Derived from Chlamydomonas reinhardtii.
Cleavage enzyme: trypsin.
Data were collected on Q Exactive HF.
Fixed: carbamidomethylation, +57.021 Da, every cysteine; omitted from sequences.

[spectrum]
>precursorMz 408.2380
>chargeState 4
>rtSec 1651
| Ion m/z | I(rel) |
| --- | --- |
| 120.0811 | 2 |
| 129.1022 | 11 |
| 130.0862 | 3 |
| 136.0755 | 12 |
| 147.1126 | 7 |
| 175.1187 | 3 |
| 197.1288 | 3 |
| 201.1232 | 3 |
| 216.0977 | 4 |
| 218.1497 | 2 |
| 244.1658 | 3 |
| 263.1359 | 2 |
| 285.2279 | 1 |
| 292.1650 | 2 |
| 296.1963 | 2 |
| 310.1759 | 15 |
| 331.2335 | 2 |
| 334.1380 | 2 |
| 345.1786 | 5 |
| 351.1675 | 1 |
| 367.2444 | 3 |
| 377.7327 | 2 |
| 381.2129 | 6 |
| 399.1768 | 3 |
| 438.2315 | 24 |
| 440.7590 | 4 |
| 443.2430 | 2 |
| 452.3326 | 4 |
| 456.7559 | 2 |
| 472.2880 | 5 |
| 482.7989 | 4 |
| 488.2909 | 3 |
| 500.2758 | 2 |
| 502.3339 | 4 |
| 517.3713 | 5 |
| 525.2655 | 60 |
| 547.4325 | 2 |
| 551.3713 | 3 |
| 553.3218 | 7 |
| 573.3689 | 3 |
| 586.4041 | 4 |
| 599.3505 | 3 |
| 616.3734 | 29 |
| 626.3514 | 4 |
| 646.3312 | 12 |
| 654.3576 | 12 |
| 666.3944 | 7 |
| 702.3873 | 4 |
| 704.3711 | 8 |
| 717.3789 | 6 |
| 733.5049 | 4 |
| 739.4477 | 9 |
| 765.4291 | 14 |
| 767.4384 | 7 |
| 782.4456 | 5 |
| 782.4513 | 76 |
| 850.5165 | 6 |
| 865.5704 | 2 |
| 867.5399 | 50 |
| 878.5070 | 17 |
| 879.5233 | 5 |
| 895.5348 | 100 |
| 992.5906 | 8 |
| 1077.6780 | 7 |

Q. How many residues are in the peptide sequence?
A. Length: 15 residues.

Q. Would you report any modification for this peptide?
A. Modifications to report: none.

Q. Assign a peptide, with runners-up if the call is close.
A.
1) KTDAPLRLPISGAYK | 0.99

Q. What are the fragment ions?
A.
* 147.1126 = y1
* 310.1759 = y2
* 381.2129 = y3
* 438.2315 = y4
* 525.2655 = y5
* 263.1359 = y5²⁺
* 345.1786 = b3
* 626.3514 = b6
* 782.4513 = b7
* 895.5348 = b8
* 992.5906 = b9
* 129.1022 = y1-H2O
* 130.0862 = y1-NH3
* 292.1650 = y2-H2O
* 599.3505 = y11-NH3²⁺
* 765.4291 = b7-NH3
* 878.5070 = b8-NH3
* 867.5399 = a8
* 201.1232 = int IS
* 216.0977 = int SGA
* 367.2444 = int PLR
* 136.0755 = imm Y

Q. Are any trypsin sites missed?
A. Uncut after K1 and R7; total 2.